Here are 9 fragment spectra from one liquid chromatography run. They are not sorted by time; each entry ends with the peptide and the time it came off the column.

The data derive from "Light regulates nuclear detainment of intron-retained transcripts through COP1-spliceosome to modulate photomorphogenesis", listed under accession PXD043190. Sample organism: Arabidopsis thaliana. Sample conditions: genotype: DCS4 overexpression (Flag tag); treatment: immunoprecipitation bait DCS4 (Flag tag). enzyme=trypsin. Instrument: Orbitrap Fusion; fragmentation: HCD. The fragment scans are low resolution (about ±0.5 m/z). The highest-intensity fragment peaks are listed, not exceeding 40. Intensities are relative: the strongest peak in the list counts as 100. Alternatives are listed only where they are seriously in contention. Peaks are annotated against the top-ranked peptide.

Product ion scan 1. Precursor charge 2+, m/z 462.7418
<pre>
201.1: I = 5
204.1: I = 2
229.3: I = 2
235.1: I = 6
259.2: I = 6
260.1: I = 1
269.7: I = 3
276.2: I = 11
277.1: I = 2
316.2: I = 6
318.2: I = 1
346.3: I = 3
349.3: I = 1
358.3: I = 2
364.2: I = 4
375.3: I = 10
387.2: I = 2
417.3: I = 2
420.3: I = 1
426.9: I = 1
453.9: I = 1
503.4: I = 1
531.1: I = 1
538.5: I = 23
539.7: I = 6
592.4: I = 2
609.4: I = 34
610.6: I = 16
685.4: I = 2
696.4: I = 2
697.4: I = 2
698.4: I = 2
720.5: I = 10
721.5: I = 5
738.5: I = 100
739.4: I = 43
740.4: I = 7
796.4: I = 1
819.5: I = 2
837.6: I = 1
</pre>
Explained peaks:
276.2: y2 +TR
375.3: y3 +V
538.5: y4 +Y
269.7: y4 2+
609.4: y5 +A
738.5: y6 +E
316.2: b3 +SVE
259.2: y2-NH3
358.3: y3-NH3
720.5: y6-H2O
539.7: y4 isotope
610.6: y5 isotope
739.4: y6 isotope
Best candidate: SVEAYVTR [99%]
tR = 31.4 min

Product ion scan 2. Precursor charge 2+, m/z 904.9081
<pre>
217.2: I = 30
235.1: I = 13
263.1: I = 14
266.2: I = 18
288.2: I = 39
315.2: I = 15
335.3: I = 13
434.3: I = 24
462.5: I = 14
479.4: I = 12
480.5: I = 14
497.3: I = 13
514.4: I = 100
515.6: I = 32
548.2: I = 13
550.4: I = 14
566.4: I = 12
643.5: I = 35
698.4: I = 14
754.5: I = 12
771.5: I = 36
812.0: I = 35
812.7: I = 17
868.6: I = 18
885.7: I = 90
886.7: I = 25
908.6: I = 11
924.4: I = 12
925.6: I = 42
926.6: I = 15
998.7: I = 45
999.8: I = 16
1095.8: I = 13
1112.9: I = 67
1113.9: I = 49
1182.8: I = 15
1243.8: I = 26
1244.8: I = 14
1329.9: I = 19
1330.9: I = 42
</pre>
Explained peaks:
288.2: y2 +IR
514.4: y4 +PE
643.5: y5 +E
771.5: y6 +Q
885.7: y7 +N
998.7: y8 +L
1112.9: y9 +N
1243.8: y10 +M
1330.9: y11 +S
217.2: b2 +TD
479.4: b4 +FD
566.4: b5 +S
924.4: b8 +MNL
754.5: y6-NH3
868.6: y7-NH3
1095.8: y9-NH3
548.2: b5-H2O or y9-H2O 2+
515.6: y4 isotope
886.7: y7 isotope
999.8: y8 isotope
1113.9: y9 isotope
1244.8: y10 isotope
Best candidate: TDFDSMNLNQEPEIR [99%]
tR = 51.3 min

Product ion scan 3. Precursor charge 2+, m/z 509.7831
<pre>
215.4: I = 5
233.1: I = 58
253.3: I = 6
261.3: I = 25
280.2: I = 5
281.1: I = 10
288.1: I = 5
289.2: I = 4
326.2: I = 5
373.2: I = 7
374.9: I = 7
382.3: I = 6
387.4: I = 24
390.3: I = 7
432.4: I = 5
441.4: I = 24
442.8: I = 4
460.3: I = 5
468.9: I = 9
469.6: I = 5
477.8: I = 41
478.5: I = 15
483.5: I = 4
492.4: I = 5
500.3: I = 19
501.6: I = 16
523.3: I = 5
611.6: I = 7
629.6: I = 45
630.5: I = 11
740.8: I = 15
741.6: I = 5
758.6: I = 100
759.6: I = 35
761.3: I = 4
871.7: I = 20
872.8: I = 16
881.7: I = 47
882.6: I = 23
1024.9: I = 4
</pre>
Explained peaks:
387.4: y3 +VIR
500.3: y4 +I
629.6: y5 +E
758.6: y6 +E
871.7: y7 +L
261.3: b2 +M[Oxidation]L
390.3: b3 +E
483.5: y4-NH3
611.6: y5-H2O
233.1: a2
630.5: y5 isotope
759.6: y6 isotope
Best candidate: M[Oxidation]LEEIVIR [99%]
tR = 44.3 min

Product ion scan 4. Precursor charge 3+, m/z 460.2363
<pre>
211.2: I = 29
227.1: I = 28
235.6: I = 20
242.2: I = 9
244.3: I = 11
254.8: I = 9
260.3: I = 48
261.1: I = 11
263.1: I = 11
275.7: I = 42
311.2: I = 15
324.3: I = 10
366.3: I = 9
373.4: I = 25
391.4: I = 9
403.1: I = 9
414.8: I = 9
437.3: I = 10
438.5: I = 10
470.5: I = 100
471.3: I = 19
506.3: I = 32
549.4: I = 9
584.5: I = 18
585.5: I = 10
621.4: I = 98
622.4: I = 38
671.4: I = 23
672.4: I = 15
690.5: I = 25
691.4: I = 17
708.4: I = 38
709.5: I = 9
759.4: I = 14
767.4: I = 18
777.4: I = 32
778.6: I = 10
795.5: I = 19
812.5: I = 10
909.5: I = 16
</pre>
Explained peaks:
260.3: y2 +LK
373.4: y3 +L
470.5: y4 +P
584.5: y5 +N
671.4: y6 +S
437.3: y8 2+ +DS
244.3: b2 +SR
391.4: b3 +F
506.3: b4 +D
621.4: b5 +D
311.2: b5 2+
708.4: b6 +S
795.5: b7 +S
909.5: b8 +N
777.4: b7-H2O
471.3: y4 isotope
622.4: b5 isotope
709.5: b6 isotope
778.6: b7-H2O isotope
Best candidate: SRFDDSSNPLLK [99%]
tR = 38.2 min

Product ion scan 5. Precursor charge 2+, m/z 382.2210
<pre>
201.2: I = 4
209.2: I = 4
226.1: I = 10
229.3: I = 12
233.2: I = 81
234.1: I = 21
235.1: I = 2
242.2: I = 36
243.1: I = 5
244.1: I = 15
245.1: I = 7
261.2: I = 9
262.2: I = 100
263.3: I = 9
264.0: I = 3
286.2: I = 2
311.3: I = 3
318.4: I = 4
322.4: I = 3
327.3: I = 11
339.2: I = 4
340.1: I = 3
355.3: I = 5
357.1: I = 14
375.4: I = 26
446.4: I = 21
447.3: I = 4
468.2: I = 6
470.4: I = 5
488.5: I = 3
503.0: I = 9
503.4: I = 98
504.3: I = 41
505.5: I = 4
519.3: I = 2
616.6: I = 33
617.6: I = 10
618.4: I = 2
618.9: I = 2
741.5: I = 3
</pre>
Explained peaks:
262.2: y2 +DK
375.4: y3 +L
446.4: y4 +A
503.4: y5 +G
616.6: y6 +L
261.2: b2 +FL
318.4: b3 +G
233.2: a2
447.3: y4 isotope
504.3: y5 isotope
Best candidate: FLGALDK [99%]
tR = 38.9 min

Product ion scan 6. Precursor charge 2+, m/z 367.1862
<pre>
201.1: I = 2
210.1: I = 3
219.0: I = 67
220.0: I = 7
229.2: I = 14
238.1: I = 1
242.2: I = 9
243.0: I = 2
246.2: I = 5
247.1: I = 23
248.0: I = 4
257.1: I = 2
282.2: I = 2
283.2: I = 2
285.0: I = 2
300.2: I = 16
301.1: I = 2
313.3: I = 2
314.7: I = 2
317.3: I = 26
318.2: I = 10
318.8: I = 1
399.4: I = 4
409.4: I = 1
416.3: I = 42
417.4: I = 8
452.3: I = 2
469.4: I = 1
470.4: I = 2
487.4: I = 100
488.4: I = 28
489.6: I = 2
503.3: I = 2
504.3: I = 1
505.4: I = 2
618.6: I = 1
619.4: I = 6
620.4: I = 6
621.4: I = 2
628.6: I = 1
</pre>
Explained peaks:
246.2: y2 +AR
317.3: y3 +A
416.3: y4 +V
487.4: y5 +A
247.1: b2 +DM
219.0: a2
229.2: b2-H2O or y2-NH3
300.2: b3-H2O or y3-NH3
Best candidate: DMAVAAR [99%]
tR = 24.8 min

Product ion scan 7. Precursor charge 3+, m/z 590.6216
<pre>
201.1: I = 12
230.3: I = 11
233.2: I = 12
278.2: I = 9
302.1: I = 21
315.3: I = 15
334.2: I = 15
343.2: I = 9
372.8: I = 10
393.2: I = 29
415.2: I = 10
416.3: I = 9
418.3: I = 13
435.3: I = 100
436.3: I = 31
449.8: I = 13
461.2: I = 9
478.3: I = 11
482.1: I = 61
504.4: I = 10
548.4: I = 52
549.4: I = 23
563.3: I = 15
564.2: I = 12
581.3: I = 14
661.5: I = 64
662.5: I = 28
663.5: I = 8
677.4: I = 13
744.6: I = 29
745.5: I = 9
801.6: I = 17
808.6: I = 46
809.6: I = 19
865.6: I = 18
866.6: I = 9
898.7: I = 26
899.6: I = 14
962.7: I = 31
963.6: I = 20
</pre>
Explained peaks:
435.3: y3 +PYR
548.4: y4 +I
661.5: y5 +I
808.6: y6 +M[Oxidation]
865.6: y7 +G
962.7: y8 +P
581.3: b5
418.3: y3-NH3
334.2: b3-H2O
563.3: b5-H2O
677.4: b6-NH3
482.1: y8 2+ or b9 2+
436.3: y3 isotope
549.4: y4 isotope
662.5: y5 isotope
809.6: y6 isotope
866.6: y7 isotope
963.6: y8 isotope
Best candidate: STYNDINPGM[Oxidation]IIPYR [95%]
tR = 55.3 min

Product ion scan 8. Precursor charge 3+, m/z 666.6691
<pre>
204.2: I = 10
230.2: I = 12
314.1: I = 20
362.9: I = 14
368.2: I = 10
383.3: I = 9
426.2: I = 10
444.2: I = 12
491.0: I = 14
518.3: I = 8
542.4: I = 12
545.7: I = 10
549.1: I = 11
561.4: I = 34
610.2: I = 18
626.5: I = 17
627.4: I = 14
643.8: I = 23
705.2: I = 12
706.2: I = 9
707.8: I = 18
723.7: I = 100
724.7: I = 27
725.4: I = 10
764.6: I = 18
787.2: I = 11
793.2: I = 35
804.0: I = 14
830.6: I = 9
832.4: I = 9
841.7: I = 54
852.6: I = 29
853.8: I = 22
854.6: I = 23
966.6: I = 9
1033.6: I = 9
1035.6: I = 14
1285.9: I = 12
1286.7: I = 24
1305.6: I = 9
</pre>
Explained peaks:
626.5: y5
723.7: y6 +P
852.6: y7 +E
491.0: b4
705.2: b6 +VD
383.3: y3-H2O
787.2: b7-NH3
724.7: y6 isotope
Best candidate: SM[Oxidation]QQVDVNDIEPPQLIR [99%]
tR = 55.4 min

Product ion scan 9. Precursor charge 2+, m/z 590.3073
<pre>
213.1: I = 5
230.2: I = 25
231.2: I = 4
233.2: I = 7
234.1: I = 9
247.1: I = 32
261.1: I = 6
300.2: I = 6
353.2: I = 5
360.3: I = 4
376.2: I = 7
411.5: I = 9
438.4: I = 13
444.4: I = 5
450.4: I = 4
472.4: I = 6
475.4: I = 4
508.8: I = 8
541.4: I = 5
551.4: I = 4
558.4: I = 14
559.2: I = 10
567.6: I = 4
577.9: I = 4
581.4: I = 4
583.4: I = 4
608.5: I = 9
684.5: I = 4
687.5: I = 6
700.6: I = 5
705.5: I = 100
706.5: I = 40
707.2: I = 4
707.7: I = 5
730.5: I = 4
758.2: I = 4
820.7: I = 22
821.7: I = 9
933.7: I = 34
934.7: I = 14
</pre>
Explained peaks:
234.1: y2 +SK
438.4: y4 +GF
551.4: y5 +I
608.5: y6 +G
705.5: y7 +P
820.7: y8 +D
933.7: y9 +I
247.1: b2 +VM[Oxidation]
360.3: b3 +I
475.4: b4 +D
687.5: y7-H2O
230.2: b2-NH3
706.5: y7 isotope
821.7: y8 isotope
934.7: y9 isotope
Best candidate: VM[Oxidation]IDPGIGFSK [99%]
tR = 48.1 min